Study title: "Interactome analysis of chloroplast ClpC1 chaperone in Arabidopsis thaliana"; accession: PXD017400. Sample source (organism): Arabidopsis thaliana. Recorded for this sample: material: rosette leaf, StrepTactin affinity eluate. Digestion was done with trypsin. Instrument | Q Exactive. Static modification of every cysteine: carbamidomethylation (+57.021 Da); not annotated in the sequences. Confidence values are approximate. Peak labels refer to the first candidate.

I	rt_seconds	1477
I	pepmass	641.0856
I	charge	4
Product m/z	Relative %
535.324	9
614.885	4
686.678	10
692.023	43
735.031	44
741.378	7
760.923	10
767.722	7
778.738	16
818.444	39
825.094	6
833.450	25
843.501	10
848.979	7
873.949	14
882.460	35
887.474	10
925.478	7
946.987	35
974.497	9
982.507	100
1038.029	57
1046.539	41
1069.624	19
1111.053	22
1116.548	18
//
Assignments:
ion	m/z
y7	843.501
y12^2	760.923
y13^2 +D	818.444
y14^2 +Q	882.460
y15^2 +E	946.987
y16^2 +A	982.507
y17^2 +Q	1046.539
y18^2 +E	1111.053
y19^3 +I	778.738
y14-NH3^2	873.949
y17-NH3^2	1038.029
Candidates:
1. NLIEQAEQDYEKEKLNERIAK (prob. 0.90)
PTMs: none | Chemical formula: C110H181N31O39 | Calculated mass: 2560.3133 Da | Explained intensity: 63% | Bond coverage: 9 of 20 | Order taken from the database: N1-L2, Y10-K14, L15-K21